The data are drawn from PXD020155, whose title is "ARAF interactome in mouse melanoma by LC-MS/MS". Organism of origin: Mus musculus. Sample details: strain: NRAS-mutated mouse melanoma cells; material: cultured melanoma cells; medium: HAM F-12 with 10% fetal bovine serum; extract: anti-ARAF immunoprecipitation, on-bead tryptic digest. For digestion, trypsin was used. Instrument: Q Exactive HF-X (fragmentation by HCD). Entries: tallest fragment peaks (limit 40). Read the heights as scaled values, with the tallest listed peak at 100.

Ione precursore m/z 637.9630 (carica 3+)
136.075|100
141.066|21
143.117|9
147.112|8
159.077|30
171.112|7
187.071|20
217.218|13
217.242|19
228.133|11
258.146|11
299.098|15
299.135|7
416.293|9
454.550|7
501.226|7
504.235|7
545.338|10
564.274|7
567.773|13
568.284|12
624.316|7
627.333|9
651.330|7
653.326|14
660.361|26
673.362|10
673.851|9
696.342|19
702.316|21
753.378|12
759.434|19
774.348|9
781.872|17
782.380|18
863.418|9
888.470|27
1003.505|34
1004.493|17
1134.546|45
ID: GEYGNSGIMDEVDELRK
ID confidence: 0.99
PTMs: none
Calculated mass: 1910.8680 Da
Precursor mass error: -0.4 ppm
Matched intensity: 67%
Bond coverage: 13 of 16
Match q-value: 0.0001
Taxon: Mus musculus
Peak assignments: imm(Y) at 136.075 | internal GI-CO at 143.117 | y1 at 147.112 | a2 at 159.077 | internal GI at 171.112 | b2 at 187.071 | internal SGI at 258.146 | y3 at 416.293 | y4 at 545.338 | y9^2+ at 567.773 | y10^2+ at 624.316 | y5 at 660.361 | y12^2+ at 696.342 | y13^2+ at 753.378 | y6 at 759.434 | y14^2+ at 781.872 | y14^2+ isotope at 782.380 | y15^2+ at 863.418 | y7 at 888.470 | y8 at 1003.505 | y9 at 1134.546